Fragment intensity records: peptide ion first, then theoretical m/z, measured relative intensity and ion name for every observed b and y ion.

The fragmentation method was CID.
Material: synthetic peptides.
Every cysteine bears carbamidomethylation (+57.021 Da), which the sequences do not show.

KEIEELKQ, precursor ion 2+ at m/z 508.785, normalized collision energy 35
258.1448   0.24 (b2),
259.1526   0.17 (y4 2+),
371.2289   0.12 (b3),
371.7027   0.03 (b6 2+),
380.2160   0.06 (y6 2+),
388.2554   0.03 (y3),
435.7502   0.22 (b7 2+),
444.7373   0.28 (y7 2+),
500.2715   1.00 (b4),
517.2980   0.12 (y4),
629.3141   0.03 (b5),
646.3406   0.10 (y5),
742.3981   0.17 (b6),
759.4247   0.08 (y6),
888.4673   0.33 (y7)

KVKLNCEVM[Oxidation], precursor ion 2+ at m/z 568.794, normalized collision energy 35
166.0532   0.17 (y1),
228.1707   0.11 (b2),
265.1216   0.25 (y2),
356.2656   0.13 (b3),
372.2153   0.01 (b6 2+),
394.1642   0.02 (y3),
436.7366   0.08 (b7 2+),
455.2121   0.06 (y7 2+),
469.3497   0.21 (b4),
486.2708   0.42 (b8 2+),
504.7463   0.04 (y8 2+),
554.1949   0.19 (y4),
583.3926   0.12 (b5),
668.2379   0.14 (y5),
743.4233   0.10 (b6),
781.3219   0.17 (y6),
872.4658   0.36 (b7),
909.4169   0.29 (y7),
971.5342   1.00 (b8),
1008.4853   0.18 (y8)

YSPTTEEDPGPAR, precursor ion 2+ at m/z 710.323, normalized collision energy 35
251.1026   0.01 (b2),
343.2088   0.02 (y3),
400.2303   0.01 (y4),
449.2031   0.01 (b4),
497.2831   0.54 (y5),
536.7489   0.01 (y10 2+),
550.2507   0.03 (b5),
585.2753   1.00 (y11 2+),
612.3100   0.10 (y6),
628.7913   0.09 (y12 2+),
679.2933   0.10 (b6),
741.3526   0.07 (y7),
808.3359   0.04 (b7),
870.3952   0.09 (y8),
923.3629   0.28 (b8),
971.4429   0.08 (y9),
1072.4906   0.03 (y10),
1077.4371   0.02 (b10),
1169.5433   0.07 (y11),
1245.5270   0.02 (b12)

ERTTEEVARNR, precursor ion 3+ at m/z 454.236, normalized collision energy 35
175.1190   0.17 (y1),
289.1619   0.07 (y2),
308.1879   0.80 (y5 2+),
309.1481   0.07 (b5 2+),
372.7092   0.70 (y6 2+),
373.6694   0.07 (b6 2+),
387.1987   0.20 (b3),
423.2036   0.03 (b7 2+),
437.2305   0.20 (y7 2+),
445.2630   0.20 (y3),
488.2463   0.23 (b4),
516.3001   0.20 (y4),
536.7727   0.07 (b9 2+),
538.2782   0.47 (y9 2+),
593.7942   0.30 (b10 2+),
616.3287   0.67 (y10 2+),
617.2889   1.00 (b5),
746.3315   0.33 (b6)

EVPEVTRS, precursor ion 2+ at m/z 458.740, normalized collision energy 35
229.1183   0.06 (b2),
262.1510   0.02 (y2),
326.1711   0.02 (b3),
344.6848   1.00 (y6 2+),
363.1987   0.07 (y3),
406.2191   0.04 (b7 2+),
688.3624   0.19 (y6)

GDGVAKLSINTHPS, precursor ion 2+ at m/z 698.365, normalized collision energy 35
203.1026   0.05 (y2),
329.1456   0.11 (b4),
340.1616   0.03 (y3),
400.1827   0.05 (b5),
441.2092   0.03 (y4),
498.7773   1.00 (y9 2+),
528.2776   0.05 (b6),
534.2958   0.15 (y10 2+),
555.2521   0.08 (y5),
583.8300   0.15 (y11 2+),
597.3173   0.57 (b12 2+),
612.3408   0.46 (y12 2+),
641.3617   0.25 (b7),
645.8437   0.13 (b13 2+),
668.3362   0.16 (y6),
669.8542   0.08 (y13 2+),
728.3937   0.05 (b8),
755.3682   0.38 (y7),
841.4778   0.08 (b9),
868.4523   0.34 (y8),
955.5208   0.07 (b10),
996.5472   0.13 (y9),
1056.5684   0.16 (b11),
1067.5844   0.13 (y10),
1193.6273   0.38 (b12)

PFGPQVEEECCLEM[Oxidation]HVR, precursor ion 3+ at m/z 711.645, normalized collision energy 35
245.1284   0.06 (b2),
274.1874   0.02 (y2),
302.1499   0.05 (b3),
399.2027   0.02 (b4),
411.2463   0.05 (y3),
480.7231   0.02 (y7 2+),
527.2612   0.06 (b5),
558.2817   0.04 (y4),
560.7385   0.05 (y8 2+),
625.2598   0.04 (y9 2+),
626.3297   0.14 (b6),
687.3243   0.08 (y5),
689.7811   0.15 (y10 2+),
754.3024   0.09 (y11 2+),
755.3723   0.05 (b7),
800.4083   0.05 (y6),
803.8365   0.08 (y12 2+),
867.8658   0.03 (y13 2+),
884.4149   0.05 (b8),
916.3922   0.23 (y14 2+),
930.3735   0.05 (b15 2+),
944.9030   1.00 (y15 2+),
960.4390   0.06 (y7),
979.9077   0.05 (b16 2+),
1013.4575   0.04 (b9),
1018.4371   0.18 (y16 2+),
1120.4696   0.03 (y8),
1249.5122   0.02 (y9),
1378.5548   0.01 (y10),
1507.5974   0.02 (y11)

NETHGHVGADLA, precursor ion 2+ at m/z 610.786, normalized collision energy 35
203.1390   0.01 (y2),
244.0928   0.05 (b2),
345.1405   0.01 (b3),
388.1777   0.03 (b7 2+),
389.2031   0.01 (y4),
416.6884   0.02 (b8 2+),
438.7198   0.01 (y9 2+),
446.2245   0.02 (y5),
452.2070   0.05 (b9 2+),
482.1994   0.02 (b4),
489.2436   0.07 (y10 2+),
509.7205   1.00 (b10 2+),
545.2930   0.05 (y6),
553.7649   0.01 (y11 2+),
566.2625   0.59 (b11 2+),
676.2798   0.07 (b6),
739.3734   0.06 (y8),
775.3482   0.13 (b7),
832.3696   0.02 (b8),
876.4323   0.06 (y9),
903.4067   0.04 (b9),
977.4799   0.05 (y10),
1018.4337   0.05 (b10)

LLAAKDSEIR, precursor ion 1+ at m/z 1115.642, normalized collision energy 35
369.2496   0.02 (b4),
417.2456   0.01 (y3),
497.3446   0.04 (b5),
504.2776   1.00 (y4),
612.3715   0.11 (b6),
619.3046   0.16 (y5),
699.4036   0.04 (b7),
747.3995   0.04 (y6),
818.4366   0.08 (y7),
828.4462   0.15 (b8),
889.4738   0.11 (y8),
941.5302   0.22 (b9),
1002.5579   0.03 (y9)

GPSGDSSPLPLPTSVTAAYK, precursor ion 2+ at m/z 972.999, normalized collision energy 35
310.1761   0.03 (y2),
381.2133   0.04 (y3),
414.1619   0.10 (b5),
452.2504   0.04 (y4),
501.1940   0.03 (b6),
553.2980   0.10 (y5),
574.3215   0.01 (y11 2+),
588.2260   0.09 (b7),
652.3665   0.02 (y6),
679.3900   0.02 (y13 2+),
739.3985   0.05 (y7),
798.3629   0.17 (b9),
840.4462   0.02 (y8),
852.4462   0.02 (y17 2+),
895.4156   0.02 (b10),
937.4989   0.61 (y9),
944.4885   0.03 (y19 2+),
1008.4996   0.20 (b11),
1050.5830   0.04 (y10),
1147.6357   1.00 (y11),
1206.6001   0.02 (b13),
1260.7198   0.06 (y12),
1293.6321   0.01 (b14),
1357.7726   0.87 (y13),
1392.7006   0.05 (b15),
1444.8046   0.14 (y14),
1493.7482   0.02 (b16),
1531.8367   0.13 (y15),
1564.7853   0.03 (b17),
1635.8224   0.05 (b18),
1790.9171   0.01 (y18),
1798.8857   0.03 (b19)

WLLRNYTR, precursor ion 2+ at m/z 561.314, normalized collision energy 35
175.1190   0.10 (y1),
276.1666   0.02 (y2),
300.1707   0.09 (b2),
355.1906   0.02 (y5 2+),
411.7327   0.03 (y6 2+),
413.2547   0.02 (b3),
439.2299   0.04 (y3),
468.2747   0.05 (y7 2+),
553.2729   1.00 (y4),
569.3558   0.05 (b4),
683.3987   0.03 (b5),
822.4581   0.02 (y6),
846.4621   0.06 (b6),
947.5098   0.24 (b7)

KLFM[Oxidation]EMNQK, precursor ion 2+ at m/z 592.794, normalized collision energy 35
242.1863   0.13 (b2),
260.6310   0.03 (y4 2+),
389.2143   0.16 (y3),
472.2042   0.10 (y7 2+),
519.7410   0.06 (b8 2+),
520.2548   0.19 (y4),
528.7463   0.13 (y8 2+),
536.2901   0.26 (b4),
649.2974   0.19 (y5),
665.3327   0.29 (b5),
796.3328   0.45 (y6),
910.4161   0.06 (b7),
943.4012   1.00 (y7),
1038.4747   0.16 (b8),
1056.4852   0.71 (y8)

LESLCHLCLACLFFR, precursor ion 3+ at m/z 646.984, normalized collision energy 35
243.1339   0.06 (b2),
322.1874   0.02 (y2),
371.6889   0.02 (y5 2+),
407.2074   0.01 (y6 2+),
469.2558   0.07 (y3),
507.2308   0.02 (b8 2+),
543.7648   0.02 (y8 2+),
563.7728   0.03 (b9 2+),
582.3398   0.06 (y4),
599.2914   0.05 (b10 2+),
600.3068   0.02 (y9 2+),
668.8363   0.03 (y10 2+),
679.3067   0.03 (b11 2+),
735.8488   0.03 (b12 2+),
742.3705   0.10 (y5),
748.8516   0.04 (y11 2+),
805.3936   0.05 (y12 2+),
809.3829   0.01 (b13 2+),
813.4076   0.06 (y6),
848.9097   1.00 (y13 2+),
913.4310   0.09 (y14 2+),
926.4917   0.03 (y7)

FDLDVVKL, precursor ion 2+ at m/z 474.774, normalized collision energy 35
260.1969   0.33 (y2),
263.1026   0.54 (b2),
343.7260   0.05 (y6 2+),
359.2653   0.23 (y3),
376.1867   0.14 (b3),
401.2395   0.04 (y7 2+),
409.2263   0.14 (b7 2+),
458.3337   0.20 (y4),
491.2137   0.12 (b4),
573.3607   0.43 (y5),
590.2820   0.22 (b5),
686.4447   1.00 (y6),
689.3505   0.49 (b6),
801.4716   0.14 (y7),
817.4454   0.26 (b7)